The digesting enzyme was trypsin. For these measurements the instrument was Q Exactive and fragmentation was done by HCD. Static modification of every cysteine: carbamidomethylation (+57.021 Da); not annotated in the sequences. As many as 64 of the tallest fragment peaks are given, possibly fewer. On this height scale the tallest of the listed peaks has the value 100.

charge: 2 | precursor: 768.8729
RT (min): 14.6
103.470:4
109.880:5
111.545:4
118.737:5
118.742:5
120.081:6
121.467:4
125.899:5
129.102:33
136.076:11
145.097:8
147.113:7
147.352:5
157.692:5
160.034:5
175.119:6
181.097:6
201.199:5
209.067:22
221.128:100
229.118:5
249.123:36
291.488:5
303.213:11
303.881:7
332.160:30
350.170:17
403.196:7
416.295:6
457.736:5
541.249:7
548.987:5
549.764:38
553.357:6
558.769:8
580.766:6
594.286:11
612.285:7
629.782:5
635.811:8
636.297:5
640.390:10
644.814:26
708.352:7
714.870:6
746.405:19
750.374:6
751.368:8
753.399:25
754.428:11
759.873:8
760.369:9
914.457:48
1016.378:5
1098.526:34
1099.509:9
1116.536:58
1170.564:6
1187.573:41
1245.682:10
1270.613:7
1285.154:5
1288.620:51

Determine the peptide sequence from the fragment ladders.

The precursor at m/z 768.8729, charge 2+, has a neutral mass of 1535.731 Da.

In the y series, reading runs from the C-terminus and begins at water plus a proton (19.018):
y1 147.113: +128.095 = K
y2 303.213: +156.100 = R
y3 416.295: +113.082 = L/I
y4 553.357: +137.062 = H
y5 640.390: +87.033 = S
y6 754.428: +114.038 = N
y7 914.457: +160.029 = C(+57.02)
y 1116.536: +202.079 = a gap that fits A + M, or T + T (order open)
y 1187.573: +71.037 = A
y 1288.620: +101.047 = T
MH+ exceeds the last y ion by 248.12, corresponding to a gap that fits F + T (order open)

We read the b series from the N-terminus, starting from a proton (1.007):
b2 249.123: +248.116 = a gap that fits F + T (order open)
b3 350.170: +101.047 = T

Putting the steps together: (248.116 Da)TA(202.079 Da)CNSHLRK. This is not a full sequence. Any L could be I.

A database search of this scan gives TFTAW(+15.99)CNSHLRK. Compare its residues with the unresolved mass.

- TF: calculated 248.116, observed 248.116
- W(+15.99): calculated 202.074, observed 202.079
Its calculated mass is 1535.730 Da, and the precursor gives 1535.731.

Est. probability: 90%
Ions assigned: 120.081 -> immonium F, 129.102 -> y1-H2O, 147.113 -> y1, 221.128 -> a2, 249.123 -> b2, 303.213 -> y2, 332.160 -> b3-H2O, 350.170 -> b3, 403.196 -> b4-H2O, 416.295 -> y3, 457.736 -> y7 2+, 549.764 -> y8-H2O 2+, 553.357 -> y4, 558.769 -> y8 2+, 594.286 -> y9 2+, 635.811 -> y10-H2O 2+, 636.297 -> y10-NH3 2+, 640.390 -> y5, 644.814 -> y10 2+, 754.428 -> y6, 759.873 -> precursor-H2O 2+, 760.369 -> precursor-NH3 2+, 914.457 -> y7, 1098.526 -> y8-H2O, 1099.509 -> y8-NH3, 1116.536 -> y8, 1170.564 -> y9-NH3, 1187.573 -> y9, 1270.613 -> y10-H2O, 1288.620 -> y10